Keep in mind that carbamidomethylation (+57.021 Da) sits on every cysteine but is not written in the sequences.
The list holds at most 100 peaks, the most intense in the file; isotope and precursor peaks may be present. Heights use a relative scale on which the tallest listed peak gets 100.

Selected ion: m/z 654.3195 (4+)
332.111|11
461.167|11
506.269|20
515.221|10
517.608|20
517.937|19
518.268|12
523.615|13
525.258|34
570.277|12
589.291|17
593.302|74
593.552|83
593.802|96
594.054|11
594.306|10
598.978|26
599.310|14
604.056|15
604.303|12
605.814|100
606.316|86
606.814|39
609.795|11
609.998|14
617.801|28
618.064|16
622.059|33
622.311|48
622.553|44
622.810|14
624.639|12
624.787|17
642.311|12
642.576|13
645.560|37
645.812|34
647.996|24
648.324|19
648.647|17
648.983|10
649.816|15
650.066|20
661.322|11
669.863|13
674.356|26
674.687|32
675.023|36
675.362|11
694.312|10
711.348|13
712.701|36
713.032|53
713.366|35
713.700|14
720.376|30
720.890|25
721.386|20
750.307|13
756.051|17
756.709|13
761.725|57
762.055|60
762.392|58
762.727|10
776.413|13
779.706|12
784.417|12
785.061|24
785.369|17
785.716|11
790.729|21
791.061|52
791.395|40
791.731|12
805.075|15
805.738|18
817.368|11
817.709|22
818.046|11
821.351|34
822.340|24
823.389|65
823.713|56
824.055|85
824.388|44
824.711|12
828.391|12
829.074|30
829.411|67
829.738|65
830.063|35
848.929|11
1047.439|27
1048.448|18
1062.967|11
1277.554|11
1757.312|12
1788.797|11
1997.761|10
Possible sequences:
1. [+42.0106]-SDSFDRAPEQTKPQRAPPSSQDK, probability 0.99
Modified residues: acetylation on the N-terminus
Molecular formula: C109H172N34O41
Calculated monoisotopic mass: 2613.2419 Da
Cleavages seen: 15 of 22
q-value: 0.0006
Protein's organism: Mus musculus
Neutral mass: 2613.249 Da
Stretches of unproven order: P13-R15, A16-P17, P18-D22
Peak assignments:
b(3)	332.111
b(4)-18	461.167
b(9)-18^2+	515.221
y(21)^4+	593.302
y(21)^4+ isotope	593.552
y(21)^4+ 2nd isotope	593.802
y(21)^4+ 3rd isotope	594.054
y(11)^2+	605.814
y(11)^2+ isotope	606.316
y(11)^2+ 2nd isotope	606.814
y(22)^4+	622.059
y(22)^4+ isotope	622.311
prec-18^4+	649.816
prec-17^4+	650.066
y(6)	661.322
y(12)^2+	669.863
y(18)^3+	674.356
y(18)^3+ isotope	674.687
y(18)^3+ 2nd isotope	675.023
y(18)^3+ 3rd isotope	675.362
b(12)-17^2+	694.312
y(19)^3+	712.701
y(19)^3+ isotope	713.032
y(19)^3+ 2nd isotope	713.366
y(19)^3+ 3rd isotope	713.700
y(13)^2+	720.376
b(6)	750.307
y(20)^3+	761.725
y(20)^3+ isotope	762.055
y(20)^3+ 2nd isotope	762.392
y(20)^3+ 3rd isotope	762.727
y(14)^2+	784.417
y(21)^3+	790.729
y(21)^3+ isotope	791.061
y(21)^3+ 2nd isotope	791.395
y(21)^3+ 3rd isotope	791.731
b(7)	821.351
b(22)^3+	823.389
y(22)^3+	829.074
y(8)	829.411
y(15)^2+	848.929
b(9)	1047.439
b(9) isotope	1048.448

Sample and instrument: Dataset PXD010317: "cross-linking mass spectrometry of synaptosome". Sample origin: Mus musculus. Sample details: run type: fraction series; strain: C57BL/6; material: cerebellum; extract: synaptosome fraction; treatment: DSSO cross-linking; fraction: SCX fraction 17. The digesting enzyme was trypsin. The instrument in this experiment was LTQ Orbitrap Elite; ions were fragmented by CID.